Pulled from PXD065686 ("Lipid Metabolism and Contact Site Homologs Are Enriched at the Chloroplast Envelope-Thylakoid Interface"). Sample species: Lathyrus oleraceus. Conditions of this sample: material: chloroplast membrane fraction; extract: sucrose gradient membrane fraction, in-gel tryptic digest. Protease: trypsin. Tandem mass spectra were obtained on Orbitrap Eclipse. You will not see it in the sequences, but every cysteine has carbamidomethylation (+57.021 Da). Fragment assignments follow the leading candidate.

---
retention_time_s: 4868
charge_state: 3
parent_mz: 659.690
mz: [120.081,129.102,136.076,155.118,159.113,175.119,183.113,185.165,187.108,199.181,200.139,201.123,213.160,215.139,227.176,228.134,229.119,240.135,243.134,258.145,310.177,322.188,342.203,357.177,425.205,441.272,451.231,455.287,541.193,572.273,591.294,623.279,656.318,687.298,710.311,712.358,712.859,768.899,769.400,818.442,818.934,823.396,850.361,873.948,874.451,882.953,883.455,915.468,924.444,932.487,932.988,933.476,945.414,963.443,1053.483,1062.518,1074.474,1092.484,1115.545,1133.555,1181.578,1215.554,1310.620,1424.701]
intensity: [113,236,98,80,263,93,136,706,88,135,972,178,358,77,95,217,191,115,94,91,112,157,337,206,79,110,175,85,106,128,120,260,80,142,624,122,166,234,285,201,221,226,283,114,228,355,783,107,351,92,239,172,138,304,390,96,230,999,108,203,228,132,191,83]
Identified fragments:
  185.165 a2
  710.311 y6
  1053.483 y9
  213.160 b2
  882.953 y15^2
  924.444 y8
  342.203 b3
  769.400 y13^2 isotope
  623.279 y5
  768.899 y13^2
  1181.578 y10
  874.451 y15-18^2 isotope
  823.396 y7
  818.442 y14^2
  229.119 internal VE
  1310.620 y11
  201.123 internal LS
  451.231 y3
  712.859 y12^2 isotope
  322.188 y2
  183.113 internal LS-18
  199.181 internal LL-28
  712.358 y12^2
  591.294 y10^2
  240.135 internal EK-18
  873.948 y15-18^2
  120.081 immonium F
  441.272 b4
  227.176 internal LL
  243.134 internal LE
  175.119 y1
  932.487 y16^2
  258.145 internal EK
  455.287 internal EVLL
  215.139 internal TL
Matches: {"IVEVLLEKETLSGDEFR": 0.99}
PTMs: none | Elemental formula: C88H145N21O30 | Monoisotopic mass: 1976.0466 Da | Species: Pisum sativum | Observed mass: 1976.048 Da
Apparently also in the isolation window: NIELYDFDKY (2+, m/z 660.31): b2 228.134, y2 310.177, b3 357.177, y3 425.205, y4 572.273, y5 687.298, y6 850.361, y7 963.443, y8 1092.484